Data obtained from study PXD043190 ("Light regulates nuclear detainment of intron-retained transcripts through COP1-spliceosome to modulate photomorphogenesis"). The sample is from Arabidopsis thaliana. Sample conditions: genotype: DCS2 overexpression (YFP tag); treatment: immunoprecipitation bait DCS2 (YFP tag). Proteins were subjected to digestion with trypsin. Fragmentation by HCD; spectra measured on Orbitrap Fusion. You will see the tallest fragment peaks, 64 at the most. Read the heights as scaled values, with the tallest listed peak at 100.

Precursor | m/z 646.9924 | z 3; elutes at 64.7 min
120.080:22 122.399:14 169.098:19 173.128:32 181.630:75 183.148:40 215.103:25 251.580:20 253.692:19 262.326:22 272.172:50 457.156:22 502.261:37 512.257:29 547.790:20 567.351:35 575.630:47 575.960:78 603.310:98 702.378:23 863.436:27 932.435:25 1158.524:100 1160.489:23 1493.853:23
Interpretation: VDPIDKIPEDDVTTEPR
Confidence: 90%
Modified residues: none
Mass error: -1.5 ppm
Bonds covered: 7 of 16
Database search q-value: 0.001
Order taken from the database: V1-D2, P3-I7, P8-E9, T14-E15, P16-R17
Annotation:
120.080 22 n/a
122.399 14 n/a
169.098 19 n/a
173.128 32 n/a
181.630 75 n/a
183.148 40 n/a
215.103 25 b2
251.580 20 n/a
253.692 19 n/a
262.326 22 n/a
272.172 50 y2
457.156 22 int. PEDD
502.261 37 y4
512.257 29 n/a
547.790 20 n/a
567.351 35 int. PIDKI
575.630 47 y15³⁺
575.960 78 y15³⁺ isotope
603.310 98 y5
702.378 23 y6
863.436 27 n/a
932.435 25 y8
1158.524 100 y10
1160.489 23 n/a
1493.853 23 n/a